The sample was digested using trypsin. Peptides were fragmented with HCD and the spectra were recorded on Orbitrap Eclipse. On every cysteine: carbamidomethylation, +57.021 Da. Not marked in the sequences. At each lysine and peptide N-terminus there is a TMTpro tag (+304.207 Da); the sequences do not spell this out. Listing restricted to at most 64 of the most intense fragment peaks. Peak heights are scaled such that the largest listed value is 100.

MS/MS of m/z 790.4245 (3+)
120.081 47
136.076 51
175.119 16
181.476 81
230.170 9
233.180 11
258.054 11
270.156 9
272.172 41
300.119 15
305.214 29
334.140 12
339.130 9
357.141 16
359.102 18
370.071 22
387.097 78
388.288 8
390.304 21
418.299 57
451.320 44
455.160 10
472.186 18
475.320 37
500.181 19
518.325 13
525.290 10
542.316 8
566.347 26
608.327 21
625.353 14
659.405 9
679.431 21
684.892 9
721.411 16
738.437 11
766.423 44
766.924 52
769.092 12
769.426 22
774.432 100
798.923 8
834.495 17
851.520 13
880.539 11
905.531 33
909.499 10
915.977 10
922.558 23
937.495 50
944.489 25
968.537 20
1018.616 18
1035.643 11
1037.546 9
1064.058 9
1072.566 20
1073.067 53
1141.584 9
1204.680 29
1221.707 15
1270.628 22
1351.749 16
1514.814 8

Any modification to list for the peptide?
Affirmative: oxidation on M14.

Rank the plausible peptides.
LGPSDYFGEIALLM(+15.99)NRPR
Chance of being right: 0.99

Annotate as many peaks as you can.
120.081 (Imm-F), 136.076 (Imm-Y), 175.119 (y1), 272.172 (y2), 300.119 (int. PSD), 305.214 (whole tag), 334.140 (int. FGE), 357.141 (int. GPSD), 390.304 (a1), 418.299 (b1), 475.320 (b2), 525.290 (y4-NH3), 542.316 (y4), 625.353 (y5-CH4SO), 659.405 (b4), 738.437 (y6-CH4SO), 769.092 (precursor-CH4SO 3+), 769.426 (precursor-CH4SO 3+ iso1), 774.432 (b5), 851.520 (y7-CH4SO), 909.499 (a6), 922.558 (y8-CH4SO), 937.495 (b6), 1035.643 (y9-CH4SO), 1141.584 (b8), 1221.707 (y11-CH4SO), 1270.628 (b9)

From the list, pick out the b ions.
b1, b2, b4, b5, b6, b8 and b9.